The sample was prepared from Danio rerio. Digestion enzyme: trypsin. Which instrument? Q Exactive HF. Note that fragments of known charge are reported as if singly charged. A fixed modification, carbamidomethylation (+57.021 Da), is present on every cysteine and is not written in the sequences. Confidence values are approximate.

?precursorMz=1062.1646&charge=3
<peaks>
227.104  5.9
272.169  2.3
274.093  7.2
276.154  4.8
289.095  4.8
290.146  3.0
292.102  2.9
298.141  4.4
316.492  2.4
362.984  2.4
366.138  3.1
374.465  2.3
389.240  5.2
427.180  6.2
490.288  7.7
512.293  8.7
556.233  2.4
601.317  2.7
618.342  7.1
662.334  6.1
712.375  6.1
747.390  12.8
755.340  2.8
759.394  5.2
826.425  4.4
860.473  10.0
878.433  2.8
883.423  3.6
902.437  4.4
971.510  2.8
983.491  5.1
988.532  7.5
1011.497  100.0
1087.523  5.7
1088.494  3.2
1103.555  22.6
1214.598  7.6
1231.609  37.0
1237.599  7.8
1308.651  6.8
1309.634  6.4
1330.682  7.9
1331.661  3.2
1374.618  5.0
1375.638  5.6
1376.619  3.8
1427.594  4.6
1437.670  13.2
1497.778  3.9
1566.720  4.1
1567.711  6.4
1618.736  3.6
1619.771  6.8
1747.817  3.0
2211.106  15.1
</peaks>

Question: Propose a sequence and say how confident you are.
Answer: RAQGVAENGQPEAEECQVQDQLEQTLEK 0.99

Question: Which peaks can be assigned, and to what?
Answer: y2 = 276.154, y3 = 389.240, y4 = 490.288, y5 = 618.342, y6 = 747.390, y7 = 860.473, y8 = 988.532, y9 = 1103.555, y10 = 1231.609, y11 = 1330.682, y14 = 1747.817, b5 = 512.293, b7 = 712.375, b8 = 826.425, b10 = 1011.497, b12 = 1237.599, b14 = 1437.670, b15 = 1566.720, y5-NH3 = 601.317, y8-NH3 = 971.510, y10-NH3 = 1214.598, int(PE) = 227.104, int(CQ) = 289.095, int(PEA) = 298.141, int(PEAE) = 427.180, b15 iso1 = 1567.711